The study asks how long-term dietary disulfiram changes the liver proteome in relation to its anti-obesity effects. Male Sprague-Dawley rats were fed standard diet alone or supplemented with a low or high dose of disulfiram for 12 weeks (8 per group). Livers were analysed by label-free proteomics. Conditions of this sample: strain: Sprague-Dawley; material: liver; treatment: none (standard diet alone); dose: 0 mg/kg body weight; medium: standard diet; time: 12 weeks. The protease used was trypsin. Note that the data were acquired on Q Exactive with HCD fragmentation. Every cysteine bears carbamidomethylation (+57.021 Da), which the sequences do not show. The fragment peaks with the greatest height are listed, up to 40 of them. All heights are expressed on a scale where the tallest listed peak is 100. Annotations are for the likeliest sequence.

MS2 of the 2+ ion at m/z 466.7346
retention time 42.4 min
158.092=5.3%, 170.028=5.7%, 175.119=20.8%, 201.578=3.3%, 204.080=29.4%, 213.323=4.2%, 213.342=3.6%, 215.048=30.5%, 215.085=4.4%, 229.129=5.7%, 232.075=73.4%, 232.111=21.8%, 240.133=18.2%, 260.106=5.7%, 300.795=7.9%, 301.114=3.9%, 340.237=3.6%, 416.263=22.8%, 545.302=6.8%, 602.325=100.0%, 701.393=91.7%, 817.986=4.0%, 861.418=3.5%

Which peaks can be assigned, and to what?
175.119 is y_1 +R | 416.263 is y_4 +GLA | 545.302 is y_5 +E | 602.325 is y_6 +G | 701.393 is y_7 +V | 861.418 is y_8 +C | 232.075 is b_2 +AC | 158.092 is y_1-17 | 229.129 is y_2-17 | 204.080 is a_2 | 232.111 is internal CV-28 | 260.106 is internal CV

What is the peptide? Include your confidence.
ACVGEGLAR [0.99]

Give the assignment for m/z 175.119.
Ion: y_1. m/z: 175.119. Corresponds to the last residue (R), charge 1+.

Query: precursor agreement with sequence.
Calculation gives m/z 466.7346, hence an error of +0.1 ppm.